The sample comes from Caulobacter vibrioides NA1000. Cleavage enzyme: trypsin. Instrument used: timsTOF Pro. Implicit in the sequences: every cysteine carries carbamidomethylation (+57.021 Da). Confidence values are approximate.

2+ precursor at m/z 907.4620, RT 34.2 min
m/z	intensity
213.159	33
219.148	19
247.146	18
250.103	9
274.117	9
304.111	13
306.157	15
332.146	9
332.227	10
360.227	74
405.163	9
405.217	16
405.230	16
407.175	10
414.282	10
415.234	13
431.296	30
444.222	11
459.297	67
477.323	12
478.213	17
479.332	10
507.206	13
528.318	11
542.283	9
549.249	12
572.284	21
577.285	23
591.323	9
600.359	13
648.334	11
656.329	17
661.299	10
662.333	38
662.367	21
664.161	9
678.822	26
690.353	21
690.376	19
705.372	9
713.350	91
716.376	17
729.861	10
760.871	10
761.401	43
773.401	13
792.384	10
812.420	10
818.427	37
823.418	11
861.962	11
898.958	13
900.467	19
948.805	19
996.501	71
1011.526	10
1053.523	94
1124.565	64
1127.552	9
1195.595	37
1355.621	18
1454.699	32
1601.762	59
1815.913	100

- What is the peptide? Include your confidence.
  IVFVCAAGPSVGGGHVMR
Est. probability: 99%
Lower-ranked matches: none found

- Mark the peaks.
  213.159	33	b2
219.148	19	int. VF-CO
247.146	18	int. VF
250.103	9	?
274.117	9	?
304.111	13	?
306.157	15	y2
332.146	9	?
332.227	10	?
360.227	74	b3
405.163	9	?
405.217	16	?
405.230	16	y3
407.175	10	int. FVC
414.282	10	?
415.234	13	?
431.296	30	?
444.222	11	?
459.297	67	b4
477.323	12	?
478.213	17	int. FVCA
479.332	10	?
507.206	13	?
528.318	11	?
542.283	9	y4
549.249	12	?
572.284	21	?
577.285	23	?
591.323	9	?
600.359	13	?
648.334	11	?
656.329	17	y6
661.299	10	?
662.333	38	?
662.367	21	a6
664.161	9	?
678.822	26	?
690.353	21	b6
690.376	19	?
705.372	9	?
713.350	91	y7
716.376	17	?
729.861	10	?
760.871	10	?
761.401	43	b7
773.401	13	?
792.384	10	y16-H2O++
812.420	10	y8
818.427	37	b8
823.418	11	?
861.962	11	?
898.958	13	precursor-NH3++
900.467	19	?
948.805	19	?
996.501	71	y10
1011.526	10	?
1053.523	94	y11
1124.565	64	y12
1127.552	9	?
1195.595	37	y13
1355.621	18	y14
1454.699	32	y15
1601.762	59	y16
1815.913	100	?

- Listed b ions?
  b2, b3, b4, b6, b7 and b8.